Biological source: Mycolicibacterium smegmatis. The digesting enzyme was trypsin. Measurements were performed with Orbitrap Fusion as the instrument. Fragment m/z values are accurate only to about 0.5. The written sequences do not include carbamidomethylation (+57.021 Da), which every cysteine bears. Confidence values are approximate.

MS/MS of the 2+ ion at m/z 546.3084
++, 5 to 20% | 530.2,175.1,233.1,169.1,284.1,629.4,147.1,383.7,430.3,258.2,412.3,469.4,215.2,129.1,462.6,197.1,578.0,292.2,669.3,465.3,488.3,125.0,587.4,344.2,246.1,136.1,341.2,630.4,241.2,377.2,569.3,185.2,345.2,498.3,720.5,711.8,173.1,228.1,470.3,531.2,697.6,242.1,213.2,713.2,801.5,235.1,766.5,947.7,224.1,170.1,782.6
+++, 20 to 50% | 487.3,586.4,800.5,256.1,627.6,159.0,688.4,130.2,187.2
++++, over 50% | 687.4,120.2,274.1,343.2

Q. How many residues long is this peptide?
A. Number of residues: 11.

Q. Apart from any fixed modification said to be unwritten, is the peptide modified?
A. No, none to report.

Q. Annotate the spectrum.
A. 147.1 (y1 +K); 246.1 (y2 +V); 343.2 (y3 +P); 430.3 (y4 +S); 487.3 (y5 +G); 586.4 (y6 +V); 687.4 (y7 +T); 800.5 (y8 +L); 947.7 (y9 +F); 292.2 (b3 +GSF); 129.1 (y1-18); 228.1 (y2-18); 412.3 (y4-18); 569.3 (y6-17); 782.6 (y8-18); 274.1 (b3-18); 377.2 (a4); 120.2 (immonium F); 688.4 (y7 M+1); 801.5 (y8 M+1)

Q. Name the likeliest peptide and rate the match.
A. GSFLTVGSPVK
Confidence: almost certain, 99%

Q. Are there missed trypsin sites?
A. Count: 0.

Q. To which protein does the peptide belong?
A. Formyl-CoA:oxalate CoA-transferase (frc, I7G1A9), residues 390 to 400.